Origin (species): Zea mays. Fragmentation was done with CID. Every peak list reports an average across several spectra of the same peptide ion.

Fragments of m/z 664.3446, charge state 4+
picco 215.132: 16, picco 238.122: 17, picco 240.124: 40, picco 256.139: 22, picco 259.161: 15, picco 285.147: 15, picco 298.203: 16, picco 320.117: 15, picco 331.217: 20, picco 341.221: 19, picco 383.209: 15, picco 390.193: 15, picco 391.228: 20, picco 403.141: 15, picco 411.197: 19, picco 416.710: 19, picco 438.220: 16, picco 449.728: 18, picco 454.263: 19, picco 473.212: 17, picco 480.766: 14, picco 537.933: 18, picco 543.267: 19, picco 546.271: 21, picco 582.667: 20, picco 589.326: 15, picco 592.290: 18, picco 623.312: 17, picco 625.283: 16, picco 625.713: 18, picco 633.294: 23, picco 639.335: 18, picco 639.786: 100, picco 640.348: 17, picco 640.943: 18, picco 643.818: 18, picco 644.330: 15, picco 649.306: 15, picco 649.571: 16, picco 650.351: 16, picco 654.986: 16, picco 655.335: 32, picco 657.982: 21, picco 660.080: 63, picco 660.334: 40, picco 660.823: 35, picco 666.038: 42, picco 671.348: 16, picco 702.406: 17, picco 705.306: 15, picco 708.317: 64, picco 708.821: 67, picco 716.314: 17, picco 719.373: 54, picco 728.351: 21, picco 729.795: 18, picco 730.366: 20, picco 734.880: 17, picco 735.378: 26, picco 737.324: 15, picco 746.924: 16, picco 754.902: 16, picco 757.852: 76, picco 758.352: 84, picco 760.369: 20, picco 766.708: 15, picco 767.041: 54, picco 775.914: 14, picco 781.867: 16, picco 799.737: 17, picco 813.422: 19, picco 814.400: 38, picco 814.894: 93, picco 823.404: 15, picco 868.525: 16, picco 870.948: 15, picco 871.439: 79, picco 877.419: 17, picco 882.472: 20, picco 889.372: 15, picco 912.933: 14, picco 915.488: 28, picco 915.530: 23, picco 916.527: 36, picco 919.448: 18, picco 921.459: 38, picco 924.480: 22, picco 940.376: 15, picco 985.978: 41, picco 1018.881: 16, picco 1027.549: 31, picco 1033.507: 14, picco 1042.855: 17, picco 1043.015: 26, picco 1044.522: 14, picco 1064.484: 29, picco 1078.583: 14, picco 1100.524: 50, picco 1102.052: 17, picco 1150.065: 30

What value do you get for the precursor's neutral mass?
(m/z − 1.00728) × 4 = 2653.349 Da.

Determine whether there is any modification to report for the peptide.
The answer is yes: carbamidomethylation on C13.

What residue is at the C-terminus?
Arginine (R).

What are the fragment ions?
* 331.217 = y2 +RR
* 416.710 = y7++
* 919.448 = y8 +S
* 639.786 = y11++ +C[+57.0215]AQ
* 708.317 = y12++ +H
* 757.852 = y13++ +V
* 814.400 = y14++ +L
* 543.267 = y14+++
* 870.948 = y15++ +L
* 921.459 = y16++ +T
* 985.978 = y17++ +E
* 766.708 = y20+++ +VDL
* 799.737 = y21+++ +V
* 813.422 = b7
* 1027.549 = b9 +TL
* 716.314 = y6-NH3
* 1100.524 = y10-H2O
* 912.933 = y16-NH3++
* 1033.507 = y18-H2O++
* 240.124 = b2-H2O
* 760.369 = b13-NH3++
* 660.080 = parent-NH3++++
* 403.141 = internal ATDD
* 660.334 = parent-NH3++++ 13C
* 708.821 = y12++ 13C
* 758.352 = y13++ 13C

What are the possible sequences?
KEVVDLETLLVHC[+57.0215]AQSVATDDRR [high]